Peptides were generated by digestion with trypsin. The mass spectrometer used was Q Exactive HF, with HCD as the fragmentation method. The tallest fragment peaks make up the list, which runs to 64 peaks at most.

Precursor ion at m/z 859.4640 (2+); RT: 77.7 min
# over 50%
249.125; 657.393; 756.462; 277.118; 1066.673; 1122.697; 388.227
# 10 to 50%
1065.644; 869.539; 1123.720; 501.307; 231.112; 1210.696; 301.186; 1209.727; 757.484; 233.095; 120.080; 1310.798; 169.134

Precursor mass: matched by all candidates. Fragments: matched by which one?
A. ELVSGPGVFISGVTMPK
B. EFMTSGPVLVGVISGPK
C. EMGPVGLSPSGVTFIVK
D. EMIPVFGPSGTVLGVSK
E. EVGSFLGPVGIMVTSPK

Candidate B, EFMTSGPVLVGVISGPK. Number of matched b and y ions: 0 for A, 8 for B, 0 for C, 0 for D and 0 for E.

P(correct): 0.99
Matched peaks:
- 120.080: immonium F
- 233.095: int(MT)
- 249.125: a2
- 277.118: b2
- 301.186: y3
- 501.307: y5
- 657.393: y7
- 756.462: y8
- 869.539: y9
- 1122.697: y12
- 1209.727: y13